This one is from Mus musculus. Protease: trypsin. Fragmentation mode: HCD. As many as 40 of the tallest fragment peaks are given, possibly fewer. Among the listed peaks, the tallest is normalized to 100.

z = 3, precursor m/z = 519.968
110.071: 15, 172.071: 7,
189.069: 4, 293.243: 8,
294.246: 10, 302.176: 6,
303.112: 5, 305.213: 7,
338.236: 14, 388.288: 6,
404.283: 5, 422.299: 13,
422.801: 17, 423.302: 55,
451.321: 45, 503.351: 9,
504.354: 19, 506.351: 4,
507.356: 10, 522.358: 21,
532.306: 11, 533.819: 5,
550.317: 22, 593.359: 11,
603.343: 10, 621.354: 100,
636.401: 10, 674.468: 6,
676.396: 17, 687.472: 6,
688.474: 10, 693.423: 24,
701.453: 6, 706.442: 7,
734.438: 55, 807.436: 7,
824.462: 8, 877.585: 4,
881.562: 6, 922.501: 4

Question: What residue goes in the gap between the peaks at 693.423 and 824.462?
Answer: Observed 131.039, residue mass 131.040, matched to methionine (M).

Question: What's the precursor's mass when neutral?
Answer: Taking the proton mass 1.00728 off the m/z and then multiplying by 3 gives 1556.882 Da.

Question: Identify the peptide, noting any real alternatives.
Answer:
#1 [+304.2071]-SASAIMGNAK[+304.2071]: 99%

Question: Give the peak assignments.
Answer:
mz,ion
451.32,y(1)+
522.36,y(2)+
636.40,y(3)+
693.42,y(4)+
824.46,y(5)+
550.32,b(3)+
621.35,b(4)+
734.44,b(5)+
922.50,b(7)+
676.40,y(4)-NH3+
807.44,y(5)-NH3+
532.31,b(3)-H2O+
603.34,b(4)-H2O+
593.36,a(4)+
706.44,a(5)+
172.07,int(GN)
189.07,int(MG)
303.11,int(MGN)
305.21,intact tag

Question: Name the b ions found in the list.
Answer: b3, b4, b5 and b7.

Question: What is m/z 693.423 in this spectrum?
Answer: m/z 693.423, ion y(4)+, the last 4 residues (GNAK), charge 1+.